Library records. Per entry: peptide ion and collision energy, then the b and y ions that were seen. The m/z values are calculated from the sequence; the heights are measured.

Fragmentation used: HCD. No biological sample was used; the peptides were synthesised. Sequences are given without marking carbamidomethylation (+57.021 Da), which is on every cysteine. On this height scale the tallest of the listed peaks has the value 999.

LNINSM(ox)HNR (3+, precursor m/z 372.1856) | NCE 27
175.119 / 574 = y1
228.134 / 838 = b2
289.162 / 482 = y2
330.648 / 333 = y5^2
387.669 / 815 = y6^2
426.221 / 459 = y3
444.211 / 884 = y7^2
501.233 / 804 = y8^2
660.288 / 448 = y5
774.331 / 999 = y6

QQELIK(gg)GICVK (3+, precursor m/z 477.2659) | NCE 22
147.113 / 50 = y1
246.181 / 30 = y2
257.124 / 30 = b2
288.662 / 10 = y5^2
386.167 / 30 = b3
406.212 / 120 = y3
409.731 / 999 = y6^2
427.740 / 60 = b6^2
466.273 / 230 = y7^2
499.251 / 160 = b4
512.793 / 10 = b8^2
519.296 / 100 = y4
522.815 / 70 = y8^2
576.317 / 849 = y5
587.337 / 70 = y9^2
612.335 / 220 = b5
651.366 / 10 = y10^2
818.455 / 160 = y6

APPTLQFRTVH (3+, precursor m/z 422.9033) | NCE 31
156.077 / 579 = y1
169.097 / 250 = b2
255.145 / 30 = y2
356.193 / 20 = y3
394.214 / 30 = y6^2
450.756 / 160 = y7^2
501.280 / 220 = y8^2
506.782 / 40 = b9^2
512.294 / 50 = y4
549.806 / 999 = y9^2
598.333 / 80 = y10^2
659.362 / 150 = y5
787.421 / 190 = y6
900.505 / 210 = y7
1001.553 / 140 = y8

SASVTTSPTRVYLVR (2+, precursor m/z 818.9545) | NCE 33
159.076 / 180 = b2
175.119 / 999 = y1
246.108 / 390 = b3
274.187 / 50 = y2
345.177 / 80 = b4
387.271 / 50 = y3
446.225 / 50 = b5
494.757 / 20 = b10^2
502.306 / 70 = y8^2
545.822 / 90 = y9^2
547.272 / 20 = b6
550.335 / 70 = y4
596.346 / 60 = y10^2
646.870 / 80 = y11^2
649.403 / 80 = y5
682.364 / 30 = b13^2
696.404 / 40 = y12^2
731.899 / 20 = b14^2
739.920 / 50 = y13^2
775.438 / 90 = y14^2
1003.605 / 40 = y8
1087.574 / 40 = b11
1090.637 / 30 = y9
1250.638 / 90 = b12
1292.732 / 30 = y11
1363.722 / 90 = b13
1462.790 / 270 = b14

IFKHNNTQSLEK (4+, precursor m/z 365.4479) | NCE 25
147.113 / 481 = y1
195.123 / 62 = y3^2
238.639 / 74 = y4^2
261.160 / 136 = b2
276.155 / 728 = y2
285.821 / 49 = b7^3
328.507 / 49 = b8^3
377.703 / 148 = b6^2
389.239 / 530 = y3
410.214 / 12 = y7^2
428.227 / 432 = b7^2
438.226 / 148 = b11^3
449.233 / 62 = y11^3
476.271 / 999 = y4
492.257 / 197 = b8^2
535.765 / 111 = y9^2
604.330 / 25 = y5
640.357 / 25 = b5
754.399 / 25 = b6

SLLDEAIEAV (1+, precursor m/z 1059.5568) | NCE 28
189.123 / 20 = y2
201.123 / 120 = b2
314.207 / 90 = b3
318.166 / 40 = y3
429.234 / 50 = b4
431.250 / 30 = y4
502.287 / 20 = y5
558.277 / 230 = b5
629.314 / 999 = b6
742.398 / 360 = b7
871.441 / 250 = b8
942.478 / 120 = b9